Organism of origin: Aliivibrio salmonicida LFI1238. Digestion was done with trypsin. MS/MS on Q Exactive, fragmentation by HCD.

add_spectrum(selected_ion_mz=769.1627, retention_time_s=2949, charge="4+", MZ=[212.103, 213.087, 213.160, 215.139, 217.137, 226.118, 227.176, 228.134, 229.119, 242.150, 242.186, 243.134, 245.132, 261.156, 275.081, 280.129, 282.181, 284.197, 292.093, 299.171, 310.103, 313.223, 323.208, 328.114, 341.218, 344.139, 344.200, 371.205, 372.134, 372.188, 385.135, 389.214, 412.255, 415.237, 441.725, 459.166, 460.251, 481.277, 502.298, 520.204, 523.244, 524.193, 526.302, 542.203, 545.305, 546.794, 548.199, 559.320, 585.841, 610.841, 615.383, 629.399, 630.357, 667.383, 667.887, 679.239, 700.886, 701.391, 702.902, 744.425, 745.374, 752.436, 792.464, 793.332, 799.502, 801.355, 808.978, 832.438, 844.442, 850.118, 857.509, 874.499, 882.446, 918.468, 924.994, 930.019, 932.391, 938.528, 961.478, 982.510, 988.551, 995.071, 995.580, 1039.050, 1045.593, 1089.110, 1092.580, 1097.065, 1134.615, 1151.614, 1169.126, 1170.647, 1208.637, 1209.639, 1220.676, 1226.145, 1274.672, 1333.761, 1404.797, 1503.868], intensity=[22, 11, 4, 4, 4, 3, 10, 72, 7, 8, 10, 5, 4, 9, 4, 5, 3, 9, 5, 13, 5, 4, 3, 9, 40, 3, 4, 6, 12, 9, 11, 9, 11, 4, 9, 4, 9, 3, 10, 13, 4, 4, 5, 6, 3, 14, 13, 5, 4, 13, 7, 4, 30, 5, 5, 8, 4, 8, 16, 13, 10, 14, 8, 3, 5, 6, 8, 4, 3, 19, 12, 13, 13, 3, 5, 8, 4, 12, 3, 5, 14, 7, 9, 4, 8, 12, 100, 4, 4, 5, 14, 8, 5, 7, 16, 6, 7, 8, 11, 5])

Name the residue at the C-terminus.
R, arginine.

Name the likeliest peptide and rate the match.
NIIANPNC[+57.0215]STIQMLVALKPIHDAVGIDR
Probability correct: 99%

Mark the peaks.
  212.103 internal-NP
  213.160 internal-LV
  215.139 internal-TI
  217.137 internal-ML-CO
  227.176 internal-II
  228.134 b2
  229.119 internal-ID
  242.150 internal-IQ
  242.186 internal-LK
  245.132 internal-ML
  275.081 internal-NC[+57.0215]
  284.197 internal-LVA
  299.171 internal-IAN
  313.223 a3
  323.208 b3-H2O
  341.218 b3
  344.200 internal-MLV
  372.134 internal-PNC[+57.0215]
  412.255 b4
  415.237 internal-MLVA
  441.725 y8++
  459.166 internal-PNC[+57.0215]S
  460.251 y4
  526.302 b5
  546.794 y10++
  559.320 y5
  610.841 y11++
  630.357 y6
  667.383 y12++
  667.887 y12++ iso1
  702.902 y13++
  752.436 y14++
  808.978 y15++
  850.118 y23+++
  874.499 y16++
  882.446 y8
  930.019 y17-NH3++
  938.528 y17++
  995.071 y18++
  995.580 y18++ iso1
  1045.593 y19++
  1089.110 y20++
  1092.580 y10
  1169.126 y21++
  1220.676 y11
  1226.145 y22++
  1274.672 y23++
  1333.761 y12
  1404.797 y13
  1503.868 y14

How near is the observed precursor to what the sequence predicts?
The calculated m/z is 769.1626, so the error is +0.1 ppm.

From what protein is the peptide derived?
Aspartate-semialdehyde dehydrogenase (asd, B6EIW4), residues 125 to 152.

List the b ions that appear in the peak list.
b2, b3, b4 and b5.